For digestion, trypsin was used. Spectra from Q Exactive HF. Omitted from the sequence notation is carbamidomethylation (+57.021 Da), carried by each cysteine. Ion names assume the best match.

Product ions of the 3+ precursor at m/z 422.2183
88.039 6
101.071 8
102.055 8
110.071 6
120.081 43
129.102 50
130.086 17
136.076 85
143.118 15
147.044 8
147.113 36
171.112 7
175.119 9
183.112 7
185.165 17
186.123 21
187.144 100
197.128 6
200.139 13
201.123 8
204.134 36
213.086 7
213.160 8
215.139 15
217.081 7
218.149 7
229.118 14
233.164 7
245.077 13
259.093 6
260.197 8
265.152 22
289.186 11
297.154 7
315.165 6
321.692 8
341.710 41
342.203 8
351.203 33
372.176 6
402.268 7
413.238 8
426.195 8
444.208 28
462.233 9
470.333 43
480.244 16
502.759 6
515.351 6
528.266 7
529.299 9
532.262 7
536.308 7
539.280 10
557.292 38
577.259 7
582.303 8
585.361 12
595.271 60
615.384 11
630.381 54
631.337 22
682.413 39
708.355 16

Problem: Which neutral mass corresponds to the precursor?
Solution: The value is 1263.633 Da, the product of (m/z − 1.00728) and 3.

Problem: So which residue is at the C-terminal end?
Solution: Residue: lysine (K).

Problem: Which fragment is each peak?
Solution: 147.113 -> y1 | 204.134 -> y2 | 351.203 -> y3 | 480.244 -> y4 | 595.271 -> y5 | 708.355 -> y6 | 186.123 -> b2 | 315.165 -> b3 | 444.208 -> b4 | 557.292 -> b5 | 129.102 -> y1-H2O | 130.086 -> y1-NH3 | 462.233 -> y4-H2O | 577.259 -> y5-H2O | 297.154 -> b3-H2O | 426.195 -> b4-H2O | 539.280 -> b5-H2O | 529.299 -> a5 | 342.203 -> internal ILD | 372.176 -> internal EEI | 88.039 -> D immonium | 102.055 -> E immonium | 120.081 -> F immonium

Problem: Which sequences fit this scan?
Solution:
* GKEEILDEFGK, probability 0.99

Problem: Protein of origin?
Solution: RRM domain-containing protein (A0A7M7QAP7), residues 331 to 341; number of other genes with the same peptide: 7.

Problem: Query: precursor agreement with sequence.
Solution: We calculate m/z 422.2188, so the error is -1.3 ppm.

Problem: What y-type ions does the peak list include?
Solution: y1, y2, y3, y4, y5 and y6.

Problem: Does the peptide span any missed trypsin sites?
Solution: Yes; the enzyme missed 1, after K2.